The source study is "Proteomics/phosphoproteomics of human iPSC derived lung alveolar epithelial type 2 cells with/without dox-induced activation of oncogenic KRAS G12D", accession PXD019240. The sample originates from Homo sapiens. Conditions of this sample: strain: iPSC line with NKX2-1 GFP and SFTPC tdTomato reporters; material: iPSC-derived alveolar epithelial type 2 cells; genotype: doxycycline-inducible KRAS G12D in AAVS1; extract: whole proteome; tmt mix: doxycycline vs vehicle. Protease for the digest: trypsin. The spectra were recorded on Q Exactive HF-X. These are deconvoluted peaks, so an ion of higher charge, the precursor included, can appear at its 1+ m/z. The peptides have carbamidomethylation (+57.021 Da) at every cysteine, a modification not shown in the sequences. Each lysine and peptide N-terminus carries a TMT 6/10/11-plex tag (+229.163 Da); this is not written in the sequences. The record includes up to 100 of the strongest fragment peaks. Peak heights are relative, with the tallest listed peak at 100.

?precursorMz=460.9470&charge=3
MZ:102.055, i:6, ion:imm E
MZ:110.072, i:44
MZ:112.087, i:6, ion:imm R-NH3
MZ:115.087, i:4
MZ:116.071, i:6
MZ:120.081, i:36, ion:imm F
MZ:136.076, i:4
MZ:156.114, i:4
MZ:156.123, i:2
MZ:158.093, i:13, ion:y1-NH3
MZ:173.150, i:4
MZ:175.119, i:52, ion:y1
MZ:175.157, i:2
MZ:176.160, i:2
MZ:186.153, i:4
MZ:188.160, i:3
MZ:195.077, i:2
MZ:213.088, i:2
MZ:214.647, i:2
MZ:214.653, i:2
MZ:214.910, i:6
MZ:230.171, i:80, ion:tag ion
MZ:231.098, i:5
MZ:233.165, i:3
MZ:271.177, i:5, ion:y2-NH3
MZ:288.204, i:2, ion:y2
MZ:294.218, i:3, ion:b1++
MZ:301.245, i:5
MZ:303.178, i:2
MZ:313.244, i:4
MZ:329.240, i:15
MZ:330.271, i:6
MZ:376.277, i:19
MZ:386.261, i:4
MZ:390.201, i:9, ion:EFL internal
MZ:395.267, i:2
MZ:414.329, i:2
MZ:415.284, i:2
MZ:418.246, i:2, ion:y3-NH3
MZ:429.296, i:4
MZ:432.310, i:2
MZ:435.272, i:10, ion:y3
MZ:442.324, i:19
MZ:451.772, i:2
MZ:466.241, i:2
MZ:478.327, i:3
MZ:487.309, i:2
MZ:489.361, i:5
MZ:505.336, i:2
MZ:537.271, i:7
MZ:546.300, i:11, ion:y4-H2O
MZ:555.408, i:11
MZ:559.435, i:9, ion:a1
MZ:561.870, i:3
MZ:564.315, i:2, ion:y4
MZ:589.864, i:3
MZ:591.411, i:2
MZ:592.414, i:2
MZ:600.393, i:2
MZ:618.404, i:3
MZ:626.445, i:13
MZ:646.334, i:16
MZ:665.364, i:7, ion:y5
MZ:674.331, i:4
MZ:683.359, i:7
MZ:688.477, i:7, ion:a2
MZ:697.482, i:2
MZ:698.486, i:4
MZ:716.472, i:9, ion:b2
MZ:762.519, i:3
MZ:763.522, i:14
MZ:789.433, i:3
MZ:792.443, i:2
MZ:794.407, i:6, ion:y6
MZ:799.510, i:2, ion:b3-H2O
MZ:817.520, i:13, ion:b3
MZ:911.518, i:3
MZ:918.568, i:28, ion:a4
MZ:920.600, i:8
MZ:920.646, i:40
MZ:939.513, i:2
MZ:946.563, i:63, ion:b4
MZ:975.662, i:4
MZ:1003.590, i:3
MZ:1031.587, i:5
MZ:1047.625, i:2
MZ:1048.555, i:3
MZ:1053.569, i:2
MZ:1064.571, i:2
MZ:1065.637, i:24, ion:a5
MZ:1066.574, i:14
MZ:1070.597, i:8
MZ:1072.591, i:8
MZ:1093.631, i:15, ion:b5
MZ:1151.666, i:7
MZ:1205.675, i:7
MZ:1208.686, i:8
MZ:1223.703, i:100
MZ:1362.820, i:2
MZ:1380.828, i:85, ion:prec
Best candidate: KETEFLR
Conf.: almost certain
Could also be: none
Elemental formula: C57[13C]8H107N13[15N]2O17; Theoretical neutral mass: 1379.8178 Da; Mass error: +1.0 ppm; Intensity explained: 49%; Bond coverage: 6 of 6; Neutral mass: 1379.819 Da; Order not shown by the fragments: none